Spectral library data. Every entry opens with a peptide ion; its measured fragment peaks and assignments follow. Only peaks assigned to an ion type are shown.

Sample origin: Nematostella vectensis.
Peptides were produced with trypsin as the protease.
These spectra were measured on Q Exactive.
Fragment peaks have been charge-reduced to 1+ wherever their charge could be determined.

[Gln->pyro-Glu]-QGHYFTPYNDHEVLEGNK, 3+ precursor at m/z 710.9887
306.119;1000 b_3
1414.656;955 y_12
469.184;563 b_4
441.187;499 a_4
699.291;438 b_6-H2O
1472.586;371 b_12
616.251;335 b_5
1515.708;312 y_13
278.125;290 a_3
318.177;232 y_3
1571.656;228 b_13
588.256;222 a_5
147.113;195 y_1
1154.542;194 y_10
717.298;193 b_6
788.417;164 y_7
925.471;106 y_8
Probability: 99%

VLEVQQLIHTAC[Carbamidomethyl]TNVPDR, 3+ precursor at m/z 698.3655
1880.924;1000 y_16
185.165;931 a_2
1170.530;635 y_10
213.160;613 b_2
1033.473;456 y_9
1751.883;451 y_15
342.202;430 b_3
932.450;424 y_16-NH3²⁺
1634.792;332 y_14-H2O
387.200;261 y_3
1283.617;233 y_11
175.120;230 y_1
1652.813;213 y_14
228.134;126 VQ internal
243.135;125 LE internal
861.387;117 y_7
585.769;116 y_10²⁺
215.139;111 LE-CO internal
931.959;105 y_16-H2O²⁺
Probability: 99%